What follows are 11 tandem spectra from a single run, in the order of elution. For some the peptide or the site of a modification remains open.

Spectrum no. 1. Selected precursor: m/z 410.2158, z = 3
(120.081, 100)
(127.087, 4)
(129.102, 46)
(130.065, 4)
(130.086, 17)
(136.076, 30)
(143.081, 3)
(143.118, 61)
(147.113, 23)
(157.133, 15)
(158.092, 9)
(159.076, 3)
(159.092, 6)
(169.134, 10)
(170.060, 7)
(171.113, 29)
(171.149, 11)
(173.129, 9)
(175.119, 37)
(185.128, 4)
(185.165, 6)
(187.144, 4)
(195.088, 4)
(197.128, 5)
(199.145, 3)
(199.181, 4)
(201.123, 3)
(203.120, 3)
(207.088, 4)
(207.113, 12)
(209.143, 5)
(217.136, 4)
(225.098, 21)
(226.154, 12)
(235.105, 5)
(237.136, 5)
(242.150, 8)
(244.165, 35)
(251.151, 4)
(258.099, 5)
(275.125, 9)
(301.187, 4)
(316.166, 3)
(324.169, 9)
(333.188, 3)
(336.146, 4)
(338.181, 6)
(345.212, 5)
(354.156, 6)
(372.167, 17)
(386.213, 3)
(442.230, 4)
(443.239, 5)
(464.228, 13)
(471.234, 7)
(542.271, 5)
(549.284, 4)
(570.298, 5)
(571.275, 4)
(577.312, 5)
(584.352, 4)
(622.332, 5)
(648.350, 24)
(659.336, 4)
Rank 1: FSHVVAQDTPK
Probability: 0.75
Alternatives: something else [0.25]
Fragment assignments: 120.081 immonium F, 129.102 y1-H2O, 244.165 y2, 147.113 y1, 130.086 y1-NH3, 372.167 b3, 226.154 y2-H2O, 207.113 a2, 324.169 int SHV, 471.234 b4, 354.156 b3-H2O, 235.105 b2, 345.212 y3, 570.298 b5, 443.239 a4, 659.336 y6, 571.275 y5-NH3, 442.230 y4-H2O

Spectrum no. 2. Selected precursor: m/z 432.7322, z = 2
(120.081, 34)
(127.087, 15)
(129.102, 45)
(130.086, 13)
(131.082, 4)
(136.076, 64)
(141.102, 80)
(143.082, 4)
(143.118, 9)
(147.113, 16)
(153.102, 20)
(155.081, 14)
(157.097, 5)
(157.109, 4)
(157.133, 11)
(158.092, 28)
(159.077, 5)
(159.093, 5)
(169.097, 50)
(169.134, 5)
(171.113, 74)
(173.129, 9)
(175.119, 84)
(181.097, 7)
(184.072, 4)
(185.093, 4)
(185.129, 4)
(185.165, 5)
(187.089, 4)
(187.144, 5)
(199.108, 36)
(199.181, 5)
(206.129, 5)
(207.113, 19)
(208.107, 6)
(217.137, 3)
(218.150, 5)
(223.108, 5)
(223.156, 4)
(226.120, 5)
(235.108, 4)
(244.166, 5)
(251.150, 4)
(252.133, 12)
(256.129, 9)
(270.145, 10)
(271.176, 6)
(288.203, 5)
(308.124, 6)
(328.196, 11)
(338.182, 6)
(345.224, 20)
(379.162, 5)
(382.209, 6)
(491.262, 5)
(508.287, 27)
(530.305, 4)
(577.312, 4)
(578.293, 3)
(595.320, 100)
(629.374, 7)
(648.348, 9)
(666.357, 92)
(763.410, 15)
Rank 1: TPASYGIR
Probability: 0.99
Precursor error: -0.3 ppm
Share of listed intensity explained: 71%
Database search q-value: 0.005
Residues whose order the peaks leave open: none
Fragment assignments: 595.320 y5, 666.357 y6, 175.119 y1, 141.102 int PA-CO, 171.113 a2, 136.076 immonium Y, 169.097 int PA, 199.108 b2, 158.092 y1-NH3, 508.287 y4, 345.224 y3, 763.410 y7, 252.133 b3-H2O, 328.196 y3-NH3, 270.145 b3, 648.348 y6-H2O, 256.129 int PAS, 181.097 b2-H2O, 308.124 int SYG, 271.176 y2-NH3, 382.209 y7 2+, 379.162 int ASYG, 491.262 y4-NH3, 159.093 y1-NH3 iso1, 159.077 int AS, 288.203 y2, 577.312 y5-H2O, 131.082 int AS-CO, 157.109 y1-H2O, 578.293 y5-NH3

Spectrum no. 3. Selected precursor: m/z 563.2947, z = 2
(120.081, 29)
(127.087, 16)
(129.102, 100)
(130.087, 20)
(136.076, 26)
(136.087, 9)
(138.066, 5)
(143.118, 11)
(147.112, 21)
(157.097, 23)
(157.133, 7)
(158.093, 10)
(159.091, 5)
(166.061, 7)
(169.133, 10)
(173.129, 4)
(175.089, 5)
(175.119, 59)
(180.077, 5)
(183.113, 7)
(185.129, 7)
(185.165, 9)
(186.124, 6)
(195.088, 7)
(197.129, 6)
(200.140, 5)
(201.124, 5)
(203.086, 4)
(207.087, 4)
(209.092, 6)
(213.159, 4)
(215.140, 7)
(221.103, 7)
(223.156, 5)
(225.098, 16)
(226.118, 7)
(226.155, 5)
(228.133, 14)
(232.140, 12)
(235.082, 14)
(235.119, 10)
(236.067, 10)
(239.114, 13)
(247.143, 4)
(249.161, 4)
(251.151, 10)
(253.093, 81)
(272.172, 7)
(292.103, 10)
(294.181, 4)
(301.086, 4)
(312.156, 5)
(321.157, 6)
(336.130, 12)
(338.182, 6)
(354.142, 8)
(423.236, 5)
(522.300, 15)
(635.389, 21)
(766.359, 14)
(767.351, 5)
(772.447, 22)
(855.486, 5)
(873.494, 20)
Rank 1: DHTHLALYR
Probability: 0.99
Precursor error: +1.9 ppm
Share of listed intensity explained: 39%
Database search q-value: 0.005
Residues whose order the peaks leave open: D1-H2, A6-L7
Fragment assignments: 253.093 b2, 175.119 y1, 136.076 immonium Y, 772.447 y6, 635.389 y5, 873.494 y7, 225.098 a2, 522.300 y4, 235.082 b2-H2O, 336.130 b3-H2O, 158.093 y1-NH3, 354.142 b3, 321.157 y2-NH3, 338.182 y2, 855.486 y7-H2O, 423.236 int THLA

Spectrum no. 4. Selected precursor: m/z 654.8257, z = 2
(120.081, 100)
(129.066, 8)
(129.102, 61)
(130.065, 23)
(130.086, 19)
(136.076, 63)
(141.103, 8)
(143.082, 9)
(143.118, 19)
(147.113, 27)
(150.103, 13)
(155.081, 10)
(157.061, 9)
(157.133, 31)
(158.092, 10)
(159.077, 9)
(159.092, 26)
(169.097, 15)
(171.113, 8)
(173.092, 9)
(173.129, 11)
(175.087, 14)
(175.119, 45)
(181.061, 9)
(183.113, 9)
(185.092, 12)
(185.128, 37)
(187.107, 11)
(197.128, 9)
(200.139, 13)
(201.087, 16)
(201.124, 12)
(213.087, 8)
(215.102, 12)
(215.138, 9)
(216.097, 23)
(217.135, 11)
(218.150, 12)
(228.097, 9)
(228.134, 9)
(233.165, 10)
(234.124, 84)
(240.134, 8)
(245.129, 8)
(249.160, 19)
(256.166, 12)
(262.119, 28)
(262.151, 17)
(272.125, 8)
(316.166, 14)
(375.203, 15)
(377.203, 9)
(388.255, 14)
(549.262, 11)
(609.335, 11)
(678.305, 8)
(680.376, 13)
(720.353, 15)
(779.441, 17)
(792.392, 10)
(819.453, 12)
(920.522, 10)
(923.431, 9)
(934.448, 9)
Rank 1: NFLDVGGGATTEK
Probability: 0.65
Alternatives: something else [0.35]
Fragment assignments: 120.081 immonium F, 234.124 a2, 129.102 y1-H2O, 262.119 b2, 147.113 y1, 130.086 y1-NH3, 720.353 y8, 375.203 b3, 934.448 y10, 377.203 y3, 272.125 int DVG

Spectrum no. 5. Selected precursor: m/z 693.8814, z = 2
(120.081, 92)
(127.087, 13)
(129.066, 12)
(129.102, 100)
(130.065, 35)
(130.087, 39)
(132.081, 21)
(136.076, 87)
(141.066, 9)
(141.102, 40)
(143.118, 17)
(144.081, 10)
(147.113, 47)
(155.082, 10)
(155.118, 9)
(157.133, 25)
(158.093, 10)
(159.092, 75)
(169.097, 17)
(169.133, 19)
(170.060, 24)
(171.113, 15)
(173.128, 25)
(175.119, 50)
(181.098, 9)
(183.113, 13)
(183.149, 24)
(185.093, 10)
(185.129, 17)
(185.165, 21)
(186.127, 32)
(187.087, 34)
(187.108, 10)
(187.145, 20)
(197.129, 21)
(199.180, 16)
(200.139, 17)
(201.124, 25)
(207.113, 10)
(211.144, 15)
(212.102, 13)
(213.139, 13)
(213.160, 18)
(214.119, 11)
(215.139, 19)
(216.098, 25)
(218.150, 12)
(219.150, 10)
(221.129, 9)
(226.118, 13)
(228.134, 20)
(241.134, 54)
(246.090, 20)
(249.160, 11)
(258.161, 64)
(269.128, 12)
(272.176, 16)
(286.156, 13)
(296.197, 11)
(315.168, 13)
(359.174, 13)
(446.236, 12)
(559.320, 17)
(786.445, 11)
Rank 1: WVTNVNILNNAK isolated at M+1
Probability: 0.99
Share of listed intensity explained: 29%
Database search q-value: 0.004
Residues whose order the peaks leave open: W1-V2, T3-V5, N6-I7
Fragment assignments: 129.102 y1-H2O, 159.092 immonium W, 258.161 a2, 147.113 y1, 130.087 y1-NH3, 201.124 y2-NH3, 200.139 y2-H2O, 559.320 y5, 315.168 y3-NH3, 286.156 b2, 218.150 y2, 446.236 y4, 786.445 y7

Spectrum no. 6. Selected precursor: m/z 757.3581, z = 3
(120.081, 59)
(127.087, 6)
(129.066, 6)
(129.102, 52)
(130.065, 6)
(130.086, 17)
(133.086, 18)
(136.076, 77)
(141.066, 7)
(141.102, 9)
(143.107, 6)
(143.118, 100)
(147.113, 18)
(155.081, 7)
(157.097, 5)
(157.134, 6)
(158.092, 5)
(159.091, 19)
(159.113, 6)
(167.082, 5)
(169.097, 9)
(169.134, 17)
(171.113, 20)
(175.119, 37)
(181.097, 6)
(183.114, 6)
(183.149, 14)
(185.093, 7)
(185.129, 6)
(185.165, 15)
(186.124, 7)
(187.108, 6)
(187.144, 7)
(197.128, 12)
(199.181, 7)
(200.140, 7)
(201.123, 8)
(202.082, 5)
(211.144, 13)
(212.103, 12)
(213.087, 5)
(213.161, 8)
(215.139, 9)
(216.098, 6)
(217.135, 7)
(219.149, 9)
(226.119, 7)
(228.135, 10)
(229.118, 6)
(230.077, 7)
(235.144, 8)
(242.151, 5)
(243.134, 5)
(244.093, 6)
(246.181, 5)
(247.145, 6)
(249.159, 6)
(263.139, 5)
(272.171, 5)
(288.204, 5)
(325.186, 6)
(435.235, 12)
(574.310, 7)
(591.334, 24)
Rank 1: GIN(deam)DGDYVFVDGNPVDRPYR isolated at M+1
Probability: 0.30
Alternatives: GINDGDYVFVDGN(deam)PVDRPYR isolated at M+1 [0.10]; something else [0.60]
Fragment assignments (first sequence): 143.118 a2, 136.076 immonium Y, 120.081 immonium F, 175.119 y1, 591.334 y4, 171.113 b2, 169.134 int PV-CO, 435.235 y3, 197.128 int PV, 212.103 int NP, 219.149 int VF-CO, 201.123 int IN(deam)-CO, 235.144 int YV-CO, 574.310 y4-NH3, 247.145 int VF, 229.118 int IN(deam), 263.139 int YV, 158.092 y1-NH3

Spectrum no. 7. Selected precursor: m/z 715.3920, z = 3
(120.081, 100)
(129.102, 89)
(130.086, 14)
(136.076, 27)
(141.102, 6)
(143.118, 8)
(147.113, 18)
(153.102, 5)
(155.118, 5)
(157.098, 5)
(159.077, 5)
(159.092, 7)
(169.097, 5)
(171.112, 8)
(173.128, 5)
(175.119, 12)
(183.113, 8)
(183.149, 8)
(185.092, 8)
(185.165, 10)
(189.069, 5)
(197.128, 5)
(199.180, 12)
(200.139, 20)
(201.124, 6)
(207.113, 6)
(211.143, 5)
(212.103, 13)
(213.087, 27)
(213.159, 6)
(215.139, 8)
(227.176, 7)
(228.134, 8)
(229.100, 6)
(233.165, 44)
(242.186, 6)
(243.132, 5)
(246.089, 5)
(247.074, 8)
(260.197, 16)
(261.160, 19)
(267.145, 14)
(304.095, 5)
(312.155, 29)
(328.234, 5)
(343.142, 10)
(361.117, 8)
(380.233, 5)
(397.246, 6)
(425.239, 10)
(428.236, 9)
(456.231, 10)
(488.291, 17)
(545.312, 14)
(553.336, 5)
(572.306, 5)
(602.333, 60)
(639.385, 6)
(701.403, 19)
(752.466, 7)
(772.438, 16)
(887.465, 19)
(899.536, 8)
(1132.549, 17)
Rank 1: AKKPDVIFLGGMDAVGGPMLK
Probability: 0.75
Alternatives: something else [0.25]
Fragment assignments: 120.081 immonium F, 129.102 y1-H2O, 602.333 y6, 233.165 int IF-CO, 312.155 int PDV, 213.087 int PD, 200.139 b2, 887.465 y9, 261.160 int IF, 701.403 y7, 147.113 y1, 1132.549 y12, 488.291 y4, 260.197 y2, 772.438 y8, 130.086 y1-NH3, 545.312 y5, 212.103 int GGP, 425.239 int PDVI, 185.165 int VI-CO, 343.142 int GGPM, 143.118 int LG-CO, 171.112 int LG, 228.134 int LGG, 185.092 int PD-CO, 361.117 int GGMD, 183.113 b2-NH3, 899.536 b8, 247.074 int MD, 752.466 b7, 639.385 b6, 229.100 int PM, 213.159 int VI, 242.186 y2-H2O, 328.234 b3, 304.095 int GMD, 246.089 int GGM, 189.069 int GM, 572.306 int PDVIF, 157.098 int VG

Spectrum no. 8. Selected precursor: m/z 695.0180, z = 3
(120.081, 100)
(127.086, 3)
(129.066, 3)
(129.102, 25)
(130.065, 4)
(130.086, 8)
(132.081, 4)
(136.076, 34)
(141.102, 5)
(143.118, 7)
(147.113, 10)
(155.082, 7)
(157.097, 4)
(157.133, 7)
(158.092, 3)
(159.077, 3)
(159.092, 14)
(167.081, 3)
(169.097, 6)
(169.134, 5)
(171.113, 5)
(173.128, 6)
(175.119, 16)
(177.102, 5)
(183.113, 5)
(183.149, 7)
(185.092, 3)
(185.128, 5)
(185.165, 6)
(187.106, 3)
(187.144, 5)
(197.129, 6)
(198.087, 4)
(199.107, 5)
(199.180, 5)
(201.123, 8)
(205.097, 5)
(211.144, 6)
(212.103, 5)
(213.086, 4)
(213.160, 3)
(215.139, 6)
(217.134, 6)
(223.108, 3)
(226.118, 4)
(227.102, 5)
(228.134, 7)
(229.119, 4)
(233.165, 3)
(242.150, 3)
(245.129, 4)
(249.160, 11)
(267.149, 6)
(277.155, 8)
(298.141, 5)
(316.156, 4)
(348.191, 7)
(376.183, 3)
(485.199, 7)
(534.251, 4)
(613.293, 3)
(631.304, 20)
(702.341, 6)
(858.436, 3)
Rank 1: LYAINPEAGFFGVAPGTNDK isolated at M+2
Probability: 0.90
Share of listed intensity explained: 69%
Residues whose order the peaks leave open: L1-Y2, I4-F11, G12-V13, G16-T17, N18-D19
Fragment assignments: 120.081 immonium F, 136.076 immonium Y, 129.102 y1-H2O, 631.304 y6, 249.160 a2, 147.113 y1, 277.155 b2, 130.086 y1-NH3, 155.082 int PG, 348.191 b3, 157.133 int AI-CO, 485.199 int PGTND, 143.118 int VA-CO, 228.134 int IN, 702.341 y7, 169.097 int AP, 205.097 int GF, 227.102 int PE, 171.113 int VA, 185.128 int AI, 141.102 int AP-CO, 177.102 int GF-CO, 199.107 int PE-CO, 212.103 int NP, 298.141 int PEA, 316.156 y6 2+, 534.251 y5, 226.118 int APG, 157.097 int GV, 127.086 int PG-CO, 159.077 int GT, 376.183 y3, 613.293 y6-H2O, 858.436 y9, 129.066 int AG

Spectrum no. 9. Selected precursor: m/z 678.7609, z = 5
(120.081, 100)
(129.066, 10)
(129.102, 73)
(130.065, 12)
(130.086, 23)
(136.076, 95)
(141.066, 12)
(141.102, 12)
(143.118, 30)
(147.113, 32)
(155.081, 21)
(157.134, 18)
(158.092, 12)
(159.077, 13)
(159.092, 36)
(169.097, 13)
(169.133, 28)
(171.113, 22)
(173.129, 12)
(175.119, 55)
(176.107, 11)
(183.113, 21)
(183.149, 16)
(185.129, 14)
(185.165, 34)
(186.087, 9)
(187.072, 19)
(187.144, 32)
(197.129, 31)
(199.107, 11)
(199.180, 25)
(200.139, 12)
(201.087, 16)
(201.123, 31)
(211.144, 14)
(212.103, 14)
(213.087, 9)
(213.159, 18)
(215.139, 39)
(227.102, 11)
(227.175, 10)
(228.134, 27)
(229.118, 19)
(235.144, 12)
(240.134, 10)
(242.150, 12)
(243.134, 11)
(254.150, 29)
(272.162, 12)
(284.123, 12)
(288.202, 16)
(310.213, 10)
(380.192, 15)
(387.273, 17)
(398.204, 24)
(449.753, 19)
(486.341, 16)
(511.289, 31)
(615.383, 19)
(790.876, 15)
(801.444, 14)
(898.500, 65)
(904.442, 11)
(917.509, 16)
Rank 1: SSTLAHNVDFHAATGALGGAGLTLVQPGEEVVLR isolated at M+2
Probability: 0.90
Share of listed intensity explained: 32%
Residues whose order the peaks leave open: S1-A16, L17-G19, A20-Q26, G28-E29
Fragment assignments: 120.081 immonium F, 898.500 y8, 175.119 y1, 254.150 int GLT-H2O, 228.134 int LGG, 449.753 y8 2+, 615.383 y5, 387.273 y3, 288.202 y2, 486.341 y4, 790.876 b16 2+, 801.444 y7, 242.150 int GAL, 284.123 int PGE, 158.092 y1-NH3, 272.162 int GLT, 904.442 b19 2+, 186.087 int GGA

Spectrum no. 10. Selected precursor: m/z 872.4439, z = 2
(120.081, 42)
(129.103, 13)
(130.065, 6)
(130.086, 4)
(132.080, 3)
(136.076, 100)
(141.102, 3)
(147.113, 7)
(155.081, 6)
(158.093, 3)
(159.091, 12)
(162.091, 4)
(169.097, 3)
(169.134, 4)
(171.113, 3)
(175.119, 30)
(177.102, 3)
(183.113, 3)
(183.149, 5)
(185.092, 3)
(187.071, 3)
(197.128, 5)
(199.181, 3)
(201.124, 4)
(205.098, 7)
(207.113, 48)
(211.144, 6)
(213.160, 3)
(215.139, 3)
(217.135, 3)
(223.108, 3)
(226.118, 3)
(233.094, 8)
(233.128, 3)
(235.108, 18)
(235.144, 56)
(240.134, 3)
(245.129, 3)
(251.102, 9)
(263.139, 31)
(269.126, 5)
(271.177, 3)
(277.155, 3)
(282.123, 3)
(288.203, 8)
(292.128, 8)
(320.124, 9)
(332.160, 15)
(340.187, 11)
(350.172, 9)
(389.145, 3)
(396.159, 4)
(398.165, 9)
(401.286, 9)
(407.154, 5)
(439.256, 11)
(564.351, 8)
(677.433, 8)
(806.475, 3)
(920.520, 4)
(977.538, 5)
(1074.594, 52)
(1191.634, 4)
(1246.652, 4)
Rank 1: VYSFGDPGNELYLIR isolated at M+1
Probability: 0.99
Share of listed intensity explained: 78%
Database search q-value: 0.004
Residues whose order the peaks leave open: V1-Y2, G5-D6
Fragment assignments: 136.076 immonium Y, 235.144 a2, 1074.594 y9, 207.113 int SF-CO, 120.081 immonium F, 263.139 b2, 175.119 y1, 235.108 int SF, 332.160 b3-H2O, 320.124 int FGD, 350.172 b3, 398.165 int PGNE, 251.102 int YS, 401.286 y3, 288.203 y2, 564.351 y4, 677.433 y5, 233.094 int YS-H2O, 292.128 int SFG, 205.098 int FG, 155.081 int PG, 407.154 int SFGD, 269.126 int PGN, 977.538 y8, 1246.652 y11, 920.520 y7, 177.102 int FG-CO, 806.475 y6, 277.155 int LY, 245.129 b2-H2O, 271.177 y2-NH3, 223.108 int YS-CO, 158.093 y1-NH3

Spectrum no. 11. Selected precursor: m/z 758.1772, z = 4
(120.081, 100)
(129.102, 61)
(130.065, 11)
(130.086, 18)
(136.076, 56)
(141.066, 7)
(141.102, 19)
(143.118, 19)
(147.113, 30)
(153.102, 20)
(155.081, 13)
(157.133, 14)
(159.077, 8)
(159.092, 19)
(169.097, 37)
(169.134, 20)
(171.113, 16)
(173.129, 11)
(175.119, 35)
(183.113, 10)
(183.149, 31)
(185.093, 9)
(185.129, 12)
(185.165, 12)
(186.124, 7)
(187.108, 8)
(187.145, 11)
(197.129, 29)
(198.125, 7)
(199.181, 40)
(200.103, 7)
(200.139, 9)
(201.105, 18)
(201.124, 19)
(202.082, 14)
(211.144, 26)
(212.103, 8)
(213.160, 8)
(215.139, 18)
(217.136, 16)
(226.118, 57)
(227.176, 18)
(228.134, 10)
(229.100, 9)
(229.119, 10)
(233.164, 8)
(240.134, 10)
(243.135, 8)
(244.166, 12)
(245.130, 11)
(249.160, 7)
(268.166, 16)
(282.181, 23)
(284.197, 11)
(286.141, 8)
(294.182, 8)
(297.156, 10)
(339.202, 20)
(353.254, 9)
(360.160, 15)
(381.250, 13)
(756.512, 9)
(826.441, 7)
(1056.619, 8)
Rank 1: VPAIVYGGSAAPQLIDLDHNQILLNLRK isolated at M+1
Probability: 0.20
Alternatives: VPAIVYGGSAAPQLIDLDHN(deam)QILLNLRK [0.15]; VPAIVYGGSAAPQLIDLDHNQ(deam)ILLNLRK [0.05]; VPAIVYGGSAAPQ(deam)LIDLDHNQILLNLRK [0.05]; something else [0.55]
Fragment assignments (first sequence): 129.102 y1-H2O, 136.076 immonium Y, 147.113 y1, 197.129 b2, 169.134 a2, 130.086 y1-NH3, 268.166 b3, 381.250 b4, 200.139 y3-NH3 2+, 353.254 a4, 756.512 y6, 826.441 b9-H2O

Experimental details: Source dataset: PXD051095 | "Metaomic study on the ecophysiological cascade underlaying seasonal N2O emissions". Long-term metaproteomics, resolved with metagenomes, was combined with ex situ kinetic tests to study the ecophysiology of a nitrous oxide (N2O)-emitting wastewater treatment plant community across seasons. The aim was to find the environmental and operational triggers of nitrification imbalance that lead to N2O emissions. Runs are activated sludge biomass samples collected over time. The enzyme used for digestion was trypsin. Precursors were fragmented using HCD; instrument: Q Exactive Plus.